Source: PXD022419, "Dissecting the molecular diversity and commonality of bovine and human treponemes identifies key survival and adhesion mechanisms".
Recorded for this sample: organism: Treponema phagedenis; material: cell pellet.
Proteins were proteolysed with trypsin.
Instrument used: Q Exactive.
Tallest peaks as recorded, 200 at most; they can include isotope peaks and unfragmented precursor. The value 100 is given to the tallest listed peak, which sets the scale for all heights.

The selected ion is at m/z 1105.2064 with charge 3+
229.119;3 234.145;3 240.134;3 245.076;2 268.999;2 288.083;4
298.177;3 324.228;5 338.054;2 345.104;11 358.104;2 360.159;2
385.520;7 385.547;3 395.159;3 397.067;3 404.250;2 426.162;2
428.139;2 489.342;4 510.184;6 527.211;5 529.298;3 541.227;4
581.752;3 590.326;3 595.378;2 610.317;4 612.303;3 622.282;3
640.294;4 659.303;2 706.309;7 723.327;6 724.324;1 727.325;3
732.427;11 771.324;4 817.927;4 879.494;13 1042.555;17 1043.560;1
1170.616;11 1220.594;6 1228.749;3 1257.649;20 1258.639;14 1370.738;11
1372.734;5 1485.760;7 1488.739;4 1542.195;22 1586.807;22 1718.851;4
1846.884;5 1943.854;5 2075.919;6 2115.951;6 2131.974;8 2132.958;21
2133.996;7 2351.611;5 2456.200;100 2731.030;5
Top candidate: GDGDLTVSLPLIGNDEMTDLSQYFNETIKK - good
Intensity explained: 62%; Bonds covered: 13 of 29; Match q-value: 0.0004; From protein: Cache domain protein (TPHV1_210084, A0A0B7GYV9); Location: 359-388; Precursor neutral mass: 3312.597 Da; Residues the ladder does not order: G1-D4, L5-L9, P10-I12, G13-D15, E16-M17, N25-E26, T27-K30
Peak identities: 229.12 is int(DL) | 245.08 is int(DE) | 288.08 is int(DGD) | 298.18 is int(SLP) | 324.23 is int(LPL) | 345.10 is b4 | 489.34 is y4 | 541.23 is b6-H2O | 610.32 is int(PLIGND) | 640.29 is b7-H2O | 727.33 is b8-H2O | 732.43 is y6 | 879.49 is y7 | 1042.56 is y8 | 1043.56 is y8 isotope | 1170.62 is y9 | 1257.65 is y10 | 1370.74 is y11 | 1485.76 is y12 | 1586.81 is y13 | 1846.88 is y15 | 2115.95 is y18-NH3 | 2132.96 is y18 | 2456.20 is y21